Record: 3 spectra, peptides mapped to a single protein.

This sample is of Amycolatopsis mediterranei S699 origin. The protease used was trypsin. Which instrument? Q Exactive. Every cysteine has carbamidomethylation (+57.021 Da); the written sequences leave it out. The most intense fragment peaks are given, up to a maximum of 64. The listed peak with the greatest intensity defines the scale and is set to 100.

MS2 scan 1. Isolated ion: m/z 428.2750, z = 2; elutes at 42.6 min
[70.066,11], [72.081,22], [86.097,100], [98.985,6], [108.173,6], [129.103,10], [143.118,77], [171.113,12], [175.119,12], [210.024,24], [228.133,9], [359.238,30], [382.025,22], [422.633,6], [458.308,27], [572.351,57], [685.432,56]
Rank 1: GILNVALR
Match confidence: high, 99%
Not ruled out: none
Assigned peaks: 72.08 -> imm(V), 86.10 -> imm(L/I), 143.12 -> a2, 171.11 -> b2, 175.12 -> y1, 228.13 -> internal LN, 359.24 -> y3, 458.31 -> y4, 572.35 -> y5, 685.43 -> y6

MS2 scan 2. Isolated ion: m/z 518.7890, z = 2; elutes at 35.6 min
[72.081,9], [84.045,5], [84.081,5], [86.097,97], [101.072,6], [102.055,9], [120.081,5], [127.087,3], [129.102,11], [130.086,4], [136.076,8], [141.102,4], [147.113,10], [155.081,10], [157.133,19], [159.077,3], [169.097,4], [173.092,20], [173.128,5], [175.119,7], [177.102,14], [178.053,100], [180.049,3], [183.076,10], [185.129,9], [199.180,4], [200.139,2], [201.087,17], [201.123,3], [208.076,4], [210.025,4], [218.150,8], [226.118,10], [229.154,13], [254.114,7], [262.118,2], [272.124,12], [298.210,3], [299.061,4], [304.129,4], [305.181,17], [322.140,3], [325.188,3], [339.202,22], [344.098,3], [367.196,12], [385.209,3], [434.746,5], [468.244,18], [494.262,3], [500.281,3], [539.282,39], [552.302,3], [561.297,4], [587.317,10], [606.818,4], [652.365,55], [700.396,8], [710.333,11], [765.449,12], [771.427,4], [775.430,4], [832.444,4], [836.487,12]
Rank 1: EAAILAYSAK
Match confidence: high, 99%
Not ruled out: none
Assigned peaks: 84.05 -> imm(E-H2O), 84.08 -> imm(K-NH3), 86.10 -> imm(L/I), 102.06 -> a1, 129.10 -> y1-H2O, 130.09 -> y1-NH3, 136.08 -> imm(Y), 147.11 -> y1, 157.13 -> internal AI-CO, 159.08 -> internal SA, 173.09 -> a2, 183.08 -> b2-H2O, 185.13 -> internal AI, 200.14 -> y2-H2O, 201.09 -> b2, 201.12 -> y2-NH3, 218.15 -> y2, 254.11 -> b3-H2O, 272.12 -> b3, 298.21 -> internal AIL, 304.13 -> internal AYS-H2O, 305.18 -> y3, 322.14 -> internal AYS, 367.20 -> b4-H2O, 385.21 -> b4, 468.24 -> y4, 539.28 -> y5, 652.37 -> y6, 765.45 -> y7, 836.49 -> y8

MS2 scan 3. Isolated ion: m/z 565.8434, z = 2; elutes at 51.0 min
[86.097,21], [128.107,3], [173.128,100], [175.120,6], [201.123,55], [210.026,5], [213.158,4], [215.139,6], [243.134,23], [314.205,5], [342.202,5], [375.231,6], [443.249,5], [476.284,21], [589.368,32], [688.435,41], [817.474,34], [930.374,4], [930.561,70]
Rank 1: TVLEVLTSIR
Match confidence: high, 99%
Not ruled out: none
Assigned peaks: 86.10 -> imm(L/I), 173.13 -> a2, 175.12 -> y1, 201.12 -> b2, 213.16 -> internal VL, 215.14 -> internal LT, 243.13 -> internal LE, 314.21 -> b3, 342.20 -> internal VLE, 375.23 -> y3, 443.25 -> b4, 476.28 -> y4, 589.37 -> y5, 688.44 -> y6, 817.47 -> y7, 930.56 -> y8

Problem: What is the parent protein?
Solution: Delta-aminolevulinic acid dehydratase (RAM_02490, A0A9R0NQW9).

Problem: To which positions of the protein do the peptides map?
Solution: GILNVALR (81-88), EAAILAYSAK (172-181), TVLEVLTSIR (279-288).

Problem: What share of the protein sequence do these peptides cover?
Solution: Covered: 28 of 308 residues = 9%.